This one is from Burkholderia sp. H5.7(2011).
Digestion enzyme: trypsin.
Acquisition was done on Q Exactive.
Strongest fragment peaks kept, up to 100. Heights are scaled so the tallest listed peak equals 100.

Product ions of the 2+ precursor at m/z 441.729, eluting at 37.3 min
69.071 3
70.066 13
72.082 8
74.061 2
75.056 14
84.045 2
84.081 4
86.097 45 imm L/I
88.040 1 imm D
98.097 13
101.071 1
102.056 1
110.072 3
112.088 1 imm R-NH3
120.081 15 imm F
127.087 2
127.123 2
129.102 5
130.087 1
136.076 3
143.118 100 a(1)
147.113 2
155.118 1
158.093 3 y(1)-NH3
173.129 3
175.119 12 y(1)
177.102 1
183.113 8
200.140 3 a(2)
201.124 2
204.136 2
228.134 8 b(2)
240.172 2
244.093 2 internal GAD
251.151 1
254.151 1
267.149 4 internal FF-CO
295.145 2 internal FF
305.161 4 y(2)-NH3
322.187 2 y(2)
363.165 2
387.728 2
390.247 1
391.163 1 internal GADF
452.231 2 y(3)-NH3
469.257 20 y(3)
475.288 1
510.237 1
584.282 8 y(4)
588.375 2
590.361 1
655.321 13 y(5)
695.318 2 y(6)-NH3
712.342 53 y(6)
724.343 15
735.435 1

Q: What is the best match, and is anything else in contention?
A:
* (cam)-IGADFFR (85%)

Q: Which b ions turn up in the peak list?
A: b2.

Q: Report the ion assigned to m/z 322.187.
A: The peak at m/z 322.187 belongs to y(2), i.e. the last 2 residues (FR), charge 1+.